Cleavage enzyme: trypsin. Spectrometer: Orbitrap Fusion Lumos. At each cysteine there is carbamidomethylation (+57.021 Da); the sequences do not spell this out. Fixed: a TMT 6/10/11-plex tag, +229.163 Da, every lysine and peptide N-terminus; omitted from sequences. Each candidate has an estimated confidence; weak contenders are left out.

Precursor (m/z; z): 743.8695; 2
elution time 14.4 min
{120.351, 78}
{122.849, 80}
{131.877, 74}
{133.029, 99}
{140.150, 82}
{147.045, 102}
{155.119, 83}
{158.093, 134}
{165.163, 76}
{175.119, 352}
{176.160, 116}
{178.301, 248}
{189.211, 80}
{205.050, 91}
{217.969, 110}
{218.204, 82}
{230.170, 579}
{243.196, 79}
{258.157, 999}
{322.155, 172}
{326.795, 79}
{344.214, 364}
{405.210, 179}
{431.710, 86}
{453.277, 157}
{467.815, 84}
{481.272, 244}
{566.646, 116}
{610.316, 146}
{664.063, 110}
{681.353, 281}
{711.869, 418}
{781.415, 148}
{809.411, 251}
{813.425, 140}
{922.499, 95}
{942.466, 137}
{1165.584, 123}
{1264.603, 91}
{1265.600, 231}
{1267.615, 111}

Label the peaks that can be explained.
175.119  y1 +R
322.155  y2 +M[Oxidation]
344.214  b1 +N
481.272  b2 +H
610.316  b3 +E
681.353  b4 +A
809.411  b5 +Q
405.210  b5++
922.499  b6 +I
1165.584  b8 +QD
158.093  y1-NH3
258.157  y2-CH4SO
813.425  y7-CH4SO
942.466  y8-CH4SO
453.277  a2
781.415  a5
711.869  prec-CH4SO++
230.170  whole tag

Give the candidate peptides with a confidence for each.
{"NHEAQIQDM[Oxidation]R": "very high, 99%"}

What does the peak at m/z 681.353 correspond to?
The ion b4 accounts for m/z 681.353: the first 4 residues (NHEA), charge 1+.

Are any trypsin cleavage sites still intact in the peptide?
No site was missed.

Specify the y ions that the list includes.
y1 and y2.